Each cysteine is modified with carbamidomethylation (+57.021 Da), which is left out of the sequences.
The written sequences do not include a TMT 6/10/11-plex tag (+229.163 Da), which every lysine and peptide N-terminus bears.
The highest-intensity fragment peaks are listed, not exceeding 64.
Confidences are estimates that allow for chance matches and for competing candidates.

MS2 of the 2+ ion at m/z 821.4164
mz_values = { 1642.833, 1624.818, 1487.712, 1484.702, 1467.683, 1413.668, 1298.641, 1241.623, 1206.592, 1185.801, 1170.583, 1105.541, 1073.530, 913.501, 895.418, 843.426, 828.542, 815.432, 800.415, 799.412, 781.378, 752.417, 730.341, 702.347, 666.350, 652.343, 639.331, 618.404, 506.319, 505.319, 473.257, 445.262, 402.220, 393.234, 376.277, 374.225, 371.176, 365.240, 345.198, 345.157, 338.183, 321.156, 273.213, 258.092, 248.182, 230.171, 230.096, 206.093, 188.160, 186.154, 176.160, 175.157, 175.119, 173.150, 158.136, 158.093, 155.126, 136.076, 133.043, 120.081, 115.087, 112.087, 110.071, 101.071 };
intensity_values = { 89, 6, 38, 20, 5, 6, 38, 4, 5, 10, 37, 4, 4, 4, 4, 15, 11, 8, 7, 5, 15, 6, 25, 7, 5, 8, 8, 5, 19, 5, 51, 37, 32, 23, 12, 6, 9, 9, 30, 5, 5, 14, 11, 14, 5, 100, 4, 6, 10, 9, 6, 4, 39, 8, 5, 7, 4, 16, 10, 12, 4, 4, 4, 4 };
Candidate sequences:
#1 DGAPCIFGGTVYR (confidence 0.99)
Formula: C70[13C]4H113N18[15N]O21S | Calculated mass: 1640.8184 Da | Explained intensity: 47% | Bond coverage: 8 of 12 | From protein: CCN family member 2 (CCN2, P29279) | Protein's organism: Homo sapiens | Measured neutral mass: 1640.818 Da | Residues whose order the peaks leave open: P4-C5, G8-V11
Fragment annotation:
  230.171 whole tag
  473.257 b3
  175.119 y1
  445.262 a3
  402.220 b2
  345.198 b1
  730.341 b5
  136.076 immonium Y
  843.426 b6
  321.156 y2-NH3
  120.081 immonium F
  133.043 immonium C(cam)
  371.176 int. PCI
  652.343 y6
  815.432 a6
  158.093 y1-NH3
  702.347 a5
  374.225 a2
  338.183 y2
  799.412 y7
  112.087 immonium R-NH3

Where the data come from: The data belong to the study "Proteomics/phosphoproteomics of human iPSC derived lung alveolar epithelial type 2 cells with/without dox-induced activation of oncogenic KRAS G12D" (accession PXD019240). The analysed material came from Homo sapiens. Sample details: strain: iPSC line with NKX2-1 GFP and SFTPC tdTomato reporters; material: iPSC-derived alveolar epithelial type 2 cells; genotype: doxycycline-inducible KRAS G12D in AAVS1; extract: whole proteome; tmt mix: doxycycline vs vehicle. Proteins were digested with trypsin. Run on Q Exactive HF-X. Charge deconvolution was applied to those fragments whose charge was readable.